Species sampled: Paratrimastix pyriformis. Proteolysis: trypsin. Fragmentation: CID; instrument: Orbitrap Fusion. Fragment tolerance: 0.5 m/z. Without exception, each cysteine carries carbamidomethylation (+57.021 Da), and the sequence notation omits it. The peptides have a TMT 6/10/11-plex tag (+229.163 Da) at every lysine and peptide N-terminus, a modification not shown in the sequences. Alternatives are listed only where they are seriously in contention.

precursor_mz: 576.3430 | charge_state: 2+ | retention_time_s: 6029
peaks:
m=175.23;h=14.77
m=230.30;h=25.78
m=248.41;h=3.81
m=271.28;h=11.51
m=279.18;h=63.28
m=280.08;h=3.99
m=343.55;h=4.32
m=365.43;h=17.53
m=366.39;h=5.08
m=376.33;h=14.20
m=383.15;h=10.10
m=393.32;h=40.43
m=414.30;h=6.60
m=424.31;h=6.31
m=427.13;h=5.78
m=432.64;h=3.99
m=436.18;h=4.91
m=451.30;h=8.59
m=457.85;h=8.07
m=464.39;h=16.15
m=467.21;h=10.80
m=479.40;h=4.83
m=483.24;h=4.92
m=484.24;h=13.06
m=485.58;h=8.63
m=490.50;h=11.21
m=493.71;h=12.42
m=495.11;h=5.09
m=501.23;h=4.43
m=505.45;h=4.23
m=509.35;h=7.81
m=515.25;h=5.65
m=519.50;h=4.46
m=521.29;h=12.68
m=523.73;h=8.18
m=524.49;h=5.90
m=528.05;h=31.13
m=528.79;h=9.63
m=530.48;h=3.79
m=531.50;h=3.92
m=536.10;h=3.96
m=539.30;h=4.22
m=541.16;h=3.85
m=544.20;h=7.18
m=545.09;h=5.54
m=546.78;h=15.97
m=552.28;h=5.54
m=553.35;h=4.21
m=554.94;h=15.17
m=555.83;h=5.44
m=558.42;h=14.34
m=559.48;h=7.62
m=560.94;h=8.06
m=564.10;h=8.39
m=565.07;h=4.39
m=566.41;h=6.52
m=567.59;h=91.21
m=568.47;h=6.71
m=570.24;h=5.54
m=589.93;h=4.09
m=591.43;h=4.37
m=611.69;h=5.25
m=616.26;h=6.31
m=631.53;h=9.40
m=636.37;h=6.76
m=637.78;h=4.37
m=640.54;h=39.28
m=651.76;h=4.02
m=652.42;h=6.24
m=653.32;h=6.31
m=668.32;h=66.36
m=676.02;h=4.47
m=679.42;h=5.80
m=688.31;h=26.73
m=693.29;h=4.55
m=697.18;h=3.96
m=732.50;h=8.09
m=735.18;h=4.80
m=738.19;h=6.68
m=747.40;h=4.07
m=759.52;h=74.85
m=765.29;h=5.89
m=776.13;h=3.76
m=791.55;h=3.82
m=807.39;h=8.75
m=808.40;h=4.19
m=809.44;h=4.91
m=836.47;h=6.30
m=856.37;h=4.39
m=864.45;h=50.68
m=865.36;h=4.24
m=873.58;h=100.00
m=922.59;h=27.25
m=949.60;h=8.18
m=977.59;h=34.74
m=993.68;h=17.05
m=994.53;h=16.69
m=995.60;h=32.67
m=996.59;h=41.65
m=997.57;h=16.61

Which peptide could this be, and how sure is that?
1. YAGFPVLR	0.99

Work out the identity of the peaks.
y(1) (175.23); y(4) (484.24); y(5) (631.53); y(6) (688.31); y(7) (759.52); b(1) (393.32); b(2) (464.39); b(3) (521.29); b(4) (668.32); b(6) (864.45); b(7) (977.59); y(2)-NH3 (271.28); b(5)-H2O (747.40); a(1) (365.43); parent-H2O 2+ (567.59); b(6) M+1 (865.36)

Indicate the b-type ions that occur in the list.
b1, b2, b3, b4, b6 and b7.

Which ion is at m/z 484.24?
The peak at m/z 484.24 is y(4): the last 4 residues (PVLR), charge 1+.

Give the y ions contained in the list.
y1, y4, y5, y6 and y7.